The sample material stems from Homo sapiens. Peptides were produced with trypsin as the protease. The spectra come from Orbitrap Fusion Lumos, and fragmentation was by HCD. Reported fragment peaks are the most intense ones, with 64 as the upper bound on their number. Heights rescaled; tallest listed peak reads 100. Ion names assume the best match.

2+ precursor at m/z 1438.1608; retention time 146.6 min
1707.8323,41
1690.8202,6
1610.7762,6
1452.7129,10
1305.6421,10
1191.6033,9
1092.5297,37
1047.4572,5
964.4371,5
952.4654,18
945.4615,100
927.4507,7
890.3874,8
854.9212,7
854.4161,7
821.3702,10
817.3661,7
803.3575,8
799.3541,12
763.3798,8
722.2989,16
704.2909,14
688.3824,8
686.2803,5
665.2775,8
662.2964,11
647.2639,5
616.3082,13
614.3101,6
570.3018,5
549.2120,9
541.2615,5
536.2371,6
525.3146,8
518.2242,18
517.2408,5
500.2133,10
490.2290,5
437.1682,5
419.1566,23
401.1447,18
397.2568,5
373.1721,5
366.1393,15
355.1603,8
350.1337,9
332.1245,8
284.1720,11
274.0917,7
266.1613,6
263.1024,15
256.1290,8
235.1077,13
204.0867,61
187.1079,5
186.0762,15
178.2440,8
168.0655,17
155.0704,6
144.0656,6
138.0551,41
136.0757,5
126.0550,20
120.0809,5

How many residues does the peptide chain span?
Its length is 25 residues.

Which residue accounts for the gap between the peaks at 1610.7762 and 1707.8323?
The gap comes to 97.0561. The residue that fits is proline (P), residue mass 97.0528.

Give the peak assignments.
y7 (945.46), y14 (1707.83), y8 (1092.53), b4-H2O (419.16), b5-H2O (518.22), b7 (722.30), b2 (263.10), b7-H2O (704.29), a2 (235.11), internal PGTFNV (616.31), internal PC(+57.02)YQLH (799.35), y2 (284.17), internal PC(+57.02)YQL (662.30), y10 (1305.64), y11 (1452.71), b8 (821.37), internal PC(+57.02)YQ (549.21), b3 (350.13), y9 (1191.60), b8-H2O (803.36), b9-H2O (890.39), internal PGT (256.13), b6 (665.28), y5 (688.38), y4 (525.31), b3-H2O (332.12), y14(2+) M+1 (854.92), y14(2+) (854.42), y13 (1610.78), y2-H2O (266.16), b5 (536.24), y14-NH3 (1690.82), imm. F (120.08), internal PGTFN (517.24), b6-H2O (647.26), y3 (397.26), internal SVEG (373.17), imm. Y (136.08), b4 (437.17), internal SV (187.11)

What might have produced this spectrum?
{"DFSSVEGVSMEPGTFNVFPC(+57.02)YQLHK": "99%"}

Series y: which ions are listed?
y2, y3, y4, y5, y7, y8, y9, y10, y11, y13 and y14.

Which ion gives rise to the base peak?
The ion observed at m/z 945.4615 is y7. It represents the last 7 residues (PCYQLHK), charge 1+.

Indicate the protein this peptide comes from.
Collagen alpha-1(XIV) chain (COL14A1, Q05707), residues 1242 to 1266.

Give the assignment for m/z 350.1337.
The peak at m/z 350.1337 is the ion b3, which here means the first 3 residues (DFS), charge 1+.